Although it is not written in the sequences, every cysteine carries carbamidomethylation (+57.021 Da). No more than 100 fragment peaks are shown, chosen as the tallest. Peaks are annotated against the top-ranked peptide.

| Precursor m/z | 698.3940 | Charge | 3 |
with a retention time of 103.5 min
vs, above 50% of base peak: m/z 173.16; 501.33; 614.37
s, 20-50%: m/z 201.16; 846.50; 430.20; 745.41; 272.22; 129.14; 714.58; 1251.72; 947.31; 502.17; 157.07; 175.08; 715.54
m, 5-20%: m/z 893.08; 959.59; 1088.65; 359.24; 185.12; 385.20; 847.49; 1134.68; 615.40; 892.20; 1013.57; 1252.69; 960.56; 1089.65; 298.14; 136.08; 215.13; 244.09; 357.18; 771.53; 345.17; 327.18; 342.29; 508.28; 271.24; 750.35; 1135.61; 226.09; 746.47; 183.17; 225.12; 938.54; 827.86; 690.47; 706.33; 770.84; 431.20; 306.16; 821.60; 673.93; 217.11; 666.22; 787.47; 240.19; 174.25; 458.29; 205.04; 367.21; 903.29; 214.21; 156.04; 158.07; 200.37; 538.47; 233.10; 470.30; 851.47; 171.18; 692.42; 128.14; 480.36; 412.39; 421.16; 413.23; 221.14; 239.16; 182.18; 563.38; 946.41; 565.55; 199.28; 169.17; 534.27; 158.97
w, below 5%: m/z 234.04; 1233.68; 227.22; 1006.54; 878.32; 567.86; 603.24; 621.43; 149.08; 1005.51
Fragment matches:
y1: 175.08
y3: 359.24
y4: 430.20
y5: 501.33
y6: 614.37
y7: 745.41
y8: 846.50
y9: 959.59
y10: 1088.65
y11: 1251.72
y12^2: 690.47
y17^2: 947.31
b2: 201.16
b3: 272.22
b4: 385.20
b9: 1005.51
b10: 1134.68
b10^2: 567.86
y1-H2O: 157.07
y2-NH3: 271.24
y11-H2O: 1233.68
b2-H2O: 183.17
b4-H2O: 367.21
a2: 173.16
a3: 244.09
imm Y: 136.08
y4 isotope: 431.20
y5 isotope: 502.17
y6 isotope: 615.40
y7 isotope: 746.47
y8 isotope: 847.49
y9 isotope: 960.56
y10 isotope: 1089.65
b10 isotope: 1135.61
y11 isotope: 1252.69
Putative peptide: TVALLTDKYELTMLAAALR (0.99)
Chemical formula: C94H161N23O28S
Theoretical neutral mass: 2092.1602 Da
Precursor error: -0.0 ppm
Bonds covered: 14 of 18
Source protein: Nicotinate phosphoribosyltransferase (MSMEI_4784, I7G6B0)
Residues: 2-20
Observed mass: 2092.160 Da

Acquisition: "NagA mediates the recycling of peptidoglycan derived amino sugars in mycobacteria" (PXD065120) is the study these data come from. Taxon: Mycolicibacterium smegmatis. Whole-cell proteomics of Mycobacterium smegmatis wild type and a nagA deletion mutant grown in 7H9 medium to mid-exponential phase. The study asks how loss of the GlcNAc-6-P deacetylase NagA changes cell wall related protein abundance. Experimental condition: material: whole cells; medium: Middlebrook 7H9; time: mid-exponential phase (OD600 0.8); genotype: nagA deletion mutant. The sample was digested using trypsin. Data were collected on Orbitrap Fusion. Fragment masses are of low resolution, good to about 0.5 m/z.